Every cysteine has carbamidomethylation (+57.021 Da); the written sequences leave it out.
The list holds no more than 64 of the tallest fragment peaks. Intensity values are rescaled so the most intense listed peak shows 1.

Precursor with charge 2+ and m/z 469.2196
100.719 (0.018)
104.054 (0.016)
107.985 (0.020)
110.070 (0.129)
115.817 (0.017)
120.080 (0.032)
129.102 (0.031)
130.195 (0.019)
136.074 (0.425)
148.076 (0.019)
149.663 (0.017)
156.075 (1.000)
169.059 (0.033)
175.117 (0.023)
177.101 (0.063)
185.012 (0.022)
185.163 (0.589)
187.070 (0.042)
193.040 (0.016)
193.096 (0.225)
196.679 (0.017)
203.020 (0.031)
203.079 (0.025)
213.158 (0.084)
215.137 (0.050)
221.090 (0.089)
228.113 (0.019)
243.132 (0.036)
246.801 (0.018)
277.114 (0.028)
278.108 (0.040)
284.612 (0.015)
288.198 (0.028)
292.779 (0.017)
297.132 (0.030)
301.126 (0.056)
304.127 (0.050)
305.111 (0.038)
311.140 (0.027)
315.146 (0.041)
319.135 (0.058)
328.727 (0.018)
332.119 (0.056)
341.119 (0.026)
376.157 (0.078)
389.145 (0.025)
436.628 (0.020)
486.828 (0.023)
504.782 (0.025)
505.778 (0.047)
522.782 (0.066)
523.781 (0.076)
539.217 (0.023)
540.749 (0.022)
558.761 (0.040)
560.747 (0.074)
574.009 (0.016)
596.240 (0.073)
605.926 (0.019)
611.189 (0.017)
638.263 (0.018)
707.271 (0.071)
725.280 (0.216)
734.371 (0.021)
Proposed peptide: VIEGYGYH - very strong, 99%
Elemental formula: C44H60N10O13; Calculated mass: 936.4341 Da; Error: -10.1 ppm; Bonds covered: 6 of 7; Order not shown by the fragments: V1-I2
Matched peaks: 156.075 y1, 185.163 a2, 136.074 Y immonium, 193.096 GY-CO internal, 725.280 y6, 110.070 H immonium, 221.090 GY internal, 213.158 b2, 376.157 y3, 596.240 y5, 707.271 y6-H2O, 319.135 y2, 301.126 y2-H2O, 215.137 IE-CO internal, 187.070 EG internal, 278.108 GYG internal, 243.132 IE internal, 169.059 EG-H2O internal, 539.217 y4

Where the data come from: Source organism: Mytilus galloprovincialis. The sample: material: digestive gland. The digesting enzyme was trypsin. The mass spectrometer was LTQ Orbitrap Velos.